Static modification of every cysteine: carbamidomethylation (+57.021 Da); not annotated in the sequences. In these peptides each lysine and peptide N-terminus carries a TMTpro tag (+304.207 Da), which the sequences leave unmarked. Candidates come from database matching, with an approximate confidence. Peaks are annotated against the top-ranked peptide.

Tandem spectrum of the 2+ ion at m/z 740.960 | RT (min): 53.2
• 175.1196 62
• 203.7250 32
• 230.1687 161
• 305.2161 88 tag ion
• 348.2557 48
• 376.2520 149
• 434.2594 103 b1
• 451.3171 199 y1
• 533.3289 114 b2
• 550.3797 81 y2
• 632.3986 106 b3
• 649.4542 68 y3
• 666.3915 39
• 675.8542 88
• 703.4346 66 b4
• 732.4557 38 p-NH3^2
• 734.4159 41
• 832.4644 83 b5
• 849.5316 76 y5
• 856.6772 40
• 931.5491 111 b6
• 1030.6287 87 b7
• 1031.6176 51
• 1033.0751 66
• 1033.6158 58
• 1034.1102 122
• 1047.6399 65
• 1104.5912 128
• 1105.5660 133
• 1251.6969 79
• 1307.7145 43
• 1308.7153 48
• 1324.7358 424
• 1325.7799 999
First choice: EVVAEVVK - firm
Explained intensity: 30% | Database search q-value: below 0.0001 | Source protein: H/ACA ribonucleoprotein complex subunit DKC1 (DKC1, O60832) | Protein's organism: Homo sapiens

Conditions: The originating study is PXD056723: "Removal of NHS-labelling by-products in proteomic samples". The study's record names Homo sapiens and Bos taurus. Experimental condition: strain: Expi293; material: cell line tryptic peptides; treatment: Tris quench. Proteolysis: trypsin. Instrument = Orbitrap Ascend; fragmentation = HCD.